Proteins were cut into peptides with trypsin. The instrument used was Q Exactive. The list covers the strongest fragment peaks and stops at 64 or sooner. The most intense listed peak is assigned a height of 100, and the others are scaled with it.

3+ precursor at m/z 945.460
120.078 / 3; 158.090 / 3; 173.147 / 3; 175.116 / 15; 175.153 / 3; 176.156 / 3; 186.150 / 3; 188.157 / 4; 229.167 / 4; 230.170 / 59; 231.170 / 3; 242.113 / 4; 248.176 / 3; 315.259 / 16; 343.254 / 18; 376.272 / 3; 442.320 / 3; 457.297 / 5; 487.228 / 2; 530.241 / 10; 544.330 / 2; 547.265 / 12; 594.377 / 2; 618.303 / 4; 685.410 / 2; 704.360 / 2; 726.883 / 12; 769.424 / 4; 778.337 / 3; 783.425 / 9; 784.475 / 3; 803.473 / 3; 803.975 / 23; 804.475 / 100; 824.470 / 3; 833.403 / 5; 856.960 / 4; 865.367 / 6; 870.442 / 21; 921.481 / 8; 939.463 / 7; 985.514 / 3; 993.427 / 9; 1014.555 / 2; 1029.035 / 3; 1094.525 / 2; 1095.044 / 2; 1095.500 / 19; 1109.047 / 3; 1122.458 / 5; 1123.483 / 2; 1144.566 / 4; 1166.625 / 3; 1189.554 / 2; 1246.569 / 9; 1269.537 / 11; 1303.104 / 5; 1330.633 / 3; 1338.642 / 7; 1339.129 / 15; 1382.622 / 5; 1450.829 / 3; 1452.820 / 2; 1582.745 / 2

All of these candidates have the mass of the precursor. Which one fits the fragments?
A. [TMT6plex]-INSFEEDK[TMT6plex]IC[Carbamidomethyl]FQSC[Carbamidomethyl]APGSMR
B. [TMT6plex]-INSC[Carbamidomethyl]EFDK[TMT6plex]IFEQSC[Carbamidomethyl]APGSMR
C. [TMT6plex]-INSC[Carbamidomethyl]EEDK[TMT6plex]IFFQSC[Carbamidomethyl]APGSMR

Answer B: [TMT6plex]-INSC[Carbamidomethyl]EFDK[TMT6plex]IFEQSC[Carbamidomethyl]APGSMR. Matches among the b and y ions: 17 for A, 27 for B and 19 for C.

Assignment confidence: 0.99
Interpreted peaks:
- immonium F, 120.078
- y1-NH3, 158.090
- y1, 175.116
- whole tag, 230.170
- int(PGS), 242.113
- a1, 315.259
- b1, 343.254
- b2, 457.297
- y5-NH3, 530.241
- b3, 544.330
- y5, 547.265
- y6, 618.303
- b4, 704.360
- b8^2, 726.883
- y7, 778.337
- b9^2, 783.425
- b5, 833.403
- b10^2, 856.960
- y8, 865.367
- y13^2, 870.442
- b11^2, 921.481
- prec-H2O^3, 939.463
- b12^2, 985.514
- y9, 993.427
- b13^2, 1029.035
- b7, 1095.500
- b14^2, 1109.047
- y10, 1122.458
- b15^2, 1144.566
- y18^2, 1189.554
- y19^2, 1246.569
- y11, 1269.537
- b19^2, 1330.633
- y12, 1382.622